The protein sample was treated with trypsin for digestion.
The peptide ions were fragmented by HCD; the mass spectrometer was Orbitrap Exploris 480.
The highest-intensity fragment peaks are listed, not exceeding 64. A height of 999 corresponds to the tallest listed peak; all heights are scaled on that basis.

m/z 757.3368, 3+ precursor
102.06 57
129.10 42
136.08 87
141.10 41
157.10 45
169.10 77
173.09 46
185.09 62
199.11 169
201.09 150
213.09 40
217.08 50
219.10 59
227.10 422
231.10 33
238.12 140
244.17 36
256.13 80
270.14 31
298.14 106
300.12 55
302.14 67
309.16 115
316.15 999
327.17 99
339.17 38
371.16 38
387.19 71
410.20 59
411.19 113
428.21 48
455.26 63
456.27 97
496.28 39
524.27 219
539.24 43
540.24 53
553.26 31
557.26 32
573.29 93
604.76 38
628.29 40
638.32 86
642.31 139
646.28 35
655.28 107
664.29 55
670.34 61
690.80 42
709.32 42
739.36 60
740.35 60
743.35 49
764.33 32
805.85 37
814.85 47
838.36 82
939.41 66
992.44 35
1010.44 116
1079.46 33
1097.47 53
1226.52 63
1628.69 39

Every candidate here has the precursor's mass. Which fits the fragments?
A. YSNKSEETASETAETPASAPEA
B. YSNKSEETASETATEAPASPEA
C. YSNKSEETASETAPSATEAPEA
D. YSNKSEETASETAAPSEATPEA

YSNKSEETASETAETPASAPEA (A).

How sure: very strong
Marked peaks: y2 = 219.10; y3 = 316.15; y4 = 387.19; y7 = 642.31; y8 = 743.35; b6 = 709.32; b7 = 838.36; b8 = 939.41; b9 = 1010.44; b10 = 1097.47; b11 = 1226.52; b12 2+ = 664.29; b14 2+ = 764.33; b15 = 1628.69; b15 2+ = 814.85; y2-H2O = 201.09; y3-H2O = 298.14; b4-H2O 2+ = 238.12; b9-H2O = 992.44; b10-H2O = 1079.46; b10-H2O 2+ = 540.24; b11-H2O 2+ = 604.76; b12-H2O 2+ = 655.28; b13-H2O 2+ = 690.80; b15-H2O 2+ = 805.85; internal PA-CO = 141.10; internal PA = 169.10; internal TA = 173.09; internal TP = 199.11; internal ET-H2O = 213.09; internal SE = 217.08; internal PE = 227.10; internal ET = 231.10; internal PAS = 256.13; internal TPA = 270.14; internal ETA = 302.14; internal PASA = 327.17; internal PASAPE = 553.26; imm(E) = 102.06; imm(Y) = 136.08